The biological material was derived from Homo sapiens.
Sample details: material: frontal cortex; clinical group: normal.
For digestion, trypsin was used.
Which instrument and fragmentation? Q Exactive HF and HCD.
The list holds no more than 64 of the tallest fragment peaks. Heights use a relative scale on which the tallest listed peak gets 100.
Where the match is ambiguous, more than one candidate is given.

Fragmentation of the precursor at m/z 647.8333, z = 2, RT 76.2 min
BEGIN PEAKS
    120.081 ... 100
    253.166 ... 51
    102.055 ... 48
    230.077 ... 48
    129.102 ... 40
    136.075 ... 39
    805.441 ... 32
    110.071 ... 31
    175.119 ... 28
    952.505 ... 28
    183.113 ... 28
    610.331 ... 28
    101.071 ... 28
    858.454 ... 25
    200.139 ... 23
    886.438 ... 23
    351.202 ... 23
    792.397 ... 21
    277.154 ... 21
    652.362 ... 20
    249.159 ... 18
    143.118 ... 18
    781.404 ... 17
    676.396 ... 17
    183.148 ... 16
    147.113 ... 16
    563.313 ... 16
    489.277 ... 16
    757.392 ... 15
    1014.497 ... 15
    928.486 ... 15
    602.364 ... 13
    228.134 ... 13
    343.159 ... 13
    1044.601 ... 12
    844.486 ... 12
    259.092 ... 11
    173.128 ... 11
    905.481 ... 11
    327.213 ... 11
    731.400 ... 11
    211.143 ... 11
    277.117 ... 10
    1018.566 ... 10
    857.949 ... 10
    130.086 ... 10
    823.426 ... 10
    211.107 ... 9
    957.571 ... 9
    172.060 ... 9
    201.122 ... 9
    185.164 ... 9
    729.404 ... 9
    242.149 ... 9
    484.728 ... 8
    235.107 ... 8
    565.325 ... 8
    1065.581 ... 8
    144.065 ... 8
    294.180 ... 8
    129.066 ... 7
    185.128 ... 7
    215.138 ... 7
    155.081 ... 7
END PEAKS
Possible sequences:
1. DNLFEIITSSR, 55%
2. DNLFEIVTTSR, 35%
3. another sequence or form, 10%
The evidence is split between these peptides.
Neutral mass: 1293.652 Da
Peak assignments, taking the likeliest candidate:
imm. E 102.055
imm. F 120.081
y1 175.119
b2 230.077
b3 343.159
y5 563.313
y6 676.396
y7 805.441
y8 952.505
y9 1065.581